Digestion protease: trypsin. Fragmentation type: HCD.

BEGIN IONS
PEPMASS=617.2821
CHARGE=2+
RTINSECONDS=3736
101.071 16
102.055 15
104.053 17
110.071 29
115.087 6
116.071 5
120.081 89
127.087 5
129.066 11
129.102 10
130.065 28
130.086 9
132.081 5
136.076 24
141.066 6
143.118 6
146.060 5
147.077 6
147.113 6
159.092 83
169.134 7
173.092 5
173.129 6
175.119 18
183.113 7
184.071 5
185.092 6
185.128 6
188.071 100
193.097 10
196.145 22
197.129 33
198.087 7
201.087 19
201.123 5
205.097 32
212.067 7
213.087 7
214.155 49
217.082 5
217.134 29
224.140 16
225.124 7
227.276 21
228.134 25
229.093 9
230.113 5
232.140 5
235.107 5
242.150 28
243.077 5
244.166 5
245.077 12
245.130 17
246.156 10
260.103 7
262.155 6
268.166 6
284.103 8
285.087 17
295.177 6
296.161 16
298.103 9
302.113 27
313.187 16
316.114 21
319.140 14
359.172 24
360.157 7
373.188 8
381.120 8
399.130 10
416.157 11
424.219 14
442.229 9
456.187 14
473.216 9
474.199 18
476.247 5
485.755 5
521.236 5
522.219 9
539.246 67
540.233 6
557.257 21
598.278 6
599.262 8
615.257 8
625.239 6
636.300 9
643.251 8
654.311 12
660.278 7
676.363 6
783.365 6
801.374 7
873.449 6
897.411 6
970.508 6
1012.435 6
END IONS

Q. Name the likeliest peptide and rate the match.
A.
1. QLAEDPFNNW [99%]

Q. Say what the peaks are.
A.
Imm-F 120.08
Imm-W 159.09
b5-H2O 539.25
a2 214.16
y1 205.10
int. PF-CO 217.13
b2 242.15
y2-NH3 302.11
int. PFN 359.17
int. AED 316.11
b5 557.26
int. AE 201.09
int. DPFN 474.20
int. PF 245.13
b2-H2O 224.14
b3-NH3 296.16
a1 101.07
b3 313.19
Imm-E 102.06
y2 319.14
b4-H2O 424.22
b6 654.31
int. ED 245.08
y3-NH3 416.16
b6-H2O 636.30
int. PFNN 473.22
int. AED-H2O 298.10
b4 442.23
int. NN 229.09
b2-NH3 225.12
b7 801.37
y5-NH3 660.28
int. DPF 360.16
int. DP 213.09
int. LA 185.13
b3-H2O 295.18
b7-H2O 783.37
b5-NH3 540.23
int. DP-CO 185.09
b9-NH3 1012.44
b8-H2O 897.41
int. AE-CO 173.09
int. ED-CO 217.08

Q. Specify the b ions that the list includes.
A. b2, b3, b4, b5, b6 and b7.

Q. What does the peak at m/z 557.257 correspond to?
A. m/z 557.257 represents b5, namely the first 5 residues (QLAED), charge 1+.

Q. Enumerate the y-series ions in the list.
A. y1 and y2.

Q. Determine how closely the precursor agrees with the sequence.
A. The calculated m/z comes out at 617.2804, for an error of +2.8 ppm.